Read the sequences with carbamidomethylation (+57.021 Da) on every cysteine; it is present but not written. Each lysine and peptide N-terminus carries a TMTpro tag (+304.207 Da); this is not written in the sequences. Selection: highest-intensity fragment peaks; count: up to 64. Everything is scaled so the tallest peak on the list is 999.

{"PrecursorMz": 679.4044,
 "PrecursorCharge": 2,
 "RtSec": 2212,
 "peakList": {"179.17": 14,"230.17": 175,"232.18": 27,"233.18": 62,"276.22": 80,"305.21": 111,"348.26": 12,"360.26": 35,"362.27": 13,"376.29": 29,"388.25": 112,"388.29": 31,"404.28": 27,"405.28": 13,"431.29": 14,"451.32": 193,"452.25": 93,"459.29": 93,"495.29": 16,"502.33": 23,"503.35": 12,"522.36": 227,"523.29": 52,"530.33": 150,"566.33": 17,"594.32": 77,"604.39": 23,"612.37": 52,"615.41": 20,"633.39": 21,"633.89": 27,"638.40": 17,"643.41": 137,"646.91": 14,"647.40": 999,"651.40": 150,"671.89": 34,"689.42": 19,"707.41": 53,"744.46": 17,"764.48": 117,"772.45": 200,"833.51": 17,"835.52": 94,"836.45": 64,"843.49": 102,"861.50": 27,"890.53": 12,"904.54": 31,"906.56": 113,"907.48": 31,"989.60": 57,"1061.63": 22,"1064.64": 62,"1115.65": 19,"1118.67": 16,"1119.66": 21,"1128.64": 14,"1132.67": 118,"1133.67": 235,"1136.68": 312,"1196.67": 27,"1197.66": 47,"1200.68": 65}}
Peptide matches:
#1 M(+15.99)AALEAK (99%)
Elemental formula: C47[13C]14H106N10[15N]4O17S
Monoisotopic mass: 1356.7932 Da
Mass error: +0.8 ppm
Share of listed intensity explained: 61%
Bond coverage: 6 of 6
From protein: Lupus La protein (SSB, P05455)
Organism: Homo sapiens
Order taken from the database: none
Peak labels:
305.21  tag ion
451.32  y1
452.25  b1
459.29  b2-CH4SO
495.29  a2
522.36  y2
523.29  b2
530.33  b3-CH4SO
566.33  a3
594.32  b3
633.39  y3-H2O
643.41  b4-CH4SO
647.40  precursor-CH4SO^2+
651.40  y3
707.41  b4
764.48  y4
772.45  b5-CH4SO
835.52  y5
836.45  b5
843.49  b6-CH4SO
906.56  y6
907.48  b6

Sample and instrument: Experimental condition: organism: Homo sapiens; influenza A virus; strain: A549; material: cells; fraction: F14. Protease for the digest: trypsin. Dissociation method: HCD.